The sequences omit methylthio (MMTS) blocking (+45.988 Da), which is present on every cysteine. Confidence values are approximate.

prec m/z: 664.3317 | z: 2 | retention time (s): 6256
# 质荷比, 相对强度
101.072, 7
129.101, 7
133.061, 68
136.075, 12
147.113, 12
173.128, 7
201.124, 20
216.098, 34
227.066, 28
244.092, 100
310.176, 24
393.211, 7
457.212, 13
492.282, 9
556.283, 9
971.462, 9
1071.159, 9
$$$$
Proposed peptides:
* DQLSQSIVM[Oxidation]YK	0.99
Modified residues: oxidation on M9
Precursor mass error: -0.1 ppm
Matched intensity: 77%
Bonds covered: 5 of 10
Peak identities: 101.072 [immonium Q]; 129.101 [y1-18]; 136.075 [immonium Y]; 147.113 [y1]; 173.128 [internal-LS-28]; 201.124 [internal-LS]; 216.098 [a2]; 227.066 [b2-17]; 244.092 [b2]; 310.176 [y2]; 393.211 [y3-64]; 457.212 [y3]; 492.282 [y4-64]; 556.283 [y4]

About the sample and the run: Material from Homo sapiens was analysed. The sample: strain: MV4-11; material: nuclear extract of leukemia cells; treatment: anti-BRD4 pull-down; extract: BRD4 immunopurification, on-bead digest. Proteolytic enzyme: trypsin. Which instrument and fragmentation? Q Exactive and HCD.